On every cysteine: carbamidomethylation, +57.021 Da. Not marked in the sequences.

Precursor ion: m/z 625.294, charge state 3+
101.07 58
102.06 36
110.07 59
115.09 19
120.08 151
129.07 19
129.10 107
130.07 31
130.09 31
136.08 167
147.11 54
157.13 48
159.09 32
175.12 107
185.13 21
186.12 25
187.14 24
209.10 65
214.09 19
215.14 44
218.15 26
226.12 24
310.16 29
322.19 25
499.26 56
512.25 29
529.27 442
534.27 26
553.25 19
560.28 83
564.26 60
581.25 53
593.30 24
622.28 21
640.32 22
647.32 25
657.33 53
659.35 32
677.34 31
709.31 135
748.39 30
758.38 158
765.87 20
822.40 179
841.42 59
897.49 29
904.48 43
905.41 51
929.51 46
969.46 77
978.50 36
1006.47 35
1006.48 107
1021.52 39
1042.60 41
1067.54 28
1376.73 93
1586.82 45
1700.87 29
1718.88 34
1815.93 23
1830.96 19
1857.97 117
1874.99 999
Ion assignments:
175.12	y1 +R
529.27	y4 +PQE
657.33	y5 +Q
758.38	y6 +T
905.41	y7 +M(ox)
647.32	y10++ +QLF
581.25	b5
709.31	b6 +Q
822.40	b7 +L
969.46	b8 +F
512.25	y4-NH3
841.42	y7-CH4SO
553.25	a5
622.28	internal PCHVQ
101.07	immonium Q
102.06	immonium E
110.07	immonium H
120.08	immonium F
ID: SPCHVQLFM(ox)TQPQER (prob. 0.99)
Elemental formula: C79H124N24O25S2
Theoretical neutral mass: 1872.8611 Da
Share of listed intensity explained: 37%
Protein match: 60S ribosomal protein L17, putative (Tb10.61.2090, Q385T6)
Measured neutral mass: 1872.860 Da
Order not fixed by the main ion series: S1-V5, P12-E14

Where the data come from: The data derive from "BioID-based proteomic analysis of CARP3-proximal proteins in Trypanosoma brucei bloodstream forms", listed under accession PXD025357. Species: Trypanosoma brucei. Conditions of this sample: material: cells; time: bloodstream form. Protein cleavage by trypsin. The spectra were recorded on Q Exactive. Charge deconvolution was applied to those fragments whose charge was readable.